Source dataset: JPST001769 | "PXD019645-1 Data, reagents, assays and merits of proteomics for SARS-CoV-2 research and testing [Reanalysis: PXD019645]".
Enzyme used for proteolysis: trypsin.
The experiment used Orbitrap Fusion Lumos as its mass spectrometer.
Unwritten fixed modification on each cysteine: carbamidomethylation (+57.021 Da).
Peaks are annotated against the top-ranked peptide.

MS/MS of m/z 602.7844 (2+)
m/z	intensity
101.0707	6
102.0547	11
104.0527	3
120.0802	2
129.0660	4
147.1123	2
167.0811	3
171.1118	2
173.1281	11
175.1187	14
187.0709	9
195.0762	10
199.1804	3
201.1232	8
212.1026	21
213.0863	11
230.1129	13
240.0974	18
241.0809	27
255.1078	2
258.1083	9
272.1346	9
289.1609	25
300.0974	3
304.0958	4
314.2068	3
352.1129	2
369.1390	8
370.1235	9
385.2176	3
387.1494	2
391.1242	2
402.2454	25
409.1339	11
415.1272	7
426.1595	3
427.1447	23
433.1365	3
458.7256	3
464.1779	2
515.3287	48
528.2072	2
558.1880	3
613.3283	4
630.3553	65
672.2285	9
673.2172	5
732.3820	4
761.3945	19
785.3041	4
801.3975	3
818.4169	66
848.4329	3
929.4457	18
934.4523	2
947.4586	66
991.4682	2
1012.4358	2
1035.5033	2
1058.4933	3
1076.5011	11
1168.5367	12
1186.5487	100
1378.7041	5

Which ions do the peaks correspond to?
175.12 y1; 289.16 y2; 402.25 y3; 515.33 y4; 630.36 y5; 761.39 y6; 818.42 y7; 947.46 y8; 1076.50 y9; 258.11 b2; 387.15 b3; 272.13 y2-NH3; 385.22 y3-NH3; 613.33 y5-NH3; 801.40 y7-NH3; 929.45 y8-H2O; 1058.49 y9-H2O; 240.10 b2-H2O; 241.08 b2-NH3; 369.14 b3-H2O; 370.12 b3-NH3; 426.16 b4-H2O; 427.14 b4-NH3; 558.19 b5-NH3; 672.23 b6-H2O; 673.22 b6-NH3; 785.30 b7-H2O; 1012.44 b9-H2O; 101.07 a1; 230.11 a2; 187.07 internal EG; 304.10 internal GMD; 433.14 internal EGMD; 102.05 imm E; 104.05 imm M

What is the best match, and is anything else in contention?
- QEEGMDLINR (0.99)

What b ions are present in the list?
b2 and b3.

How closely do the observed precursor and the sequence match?
The mass error is -0.9 ppm, as the calculated m/z is 602.7850.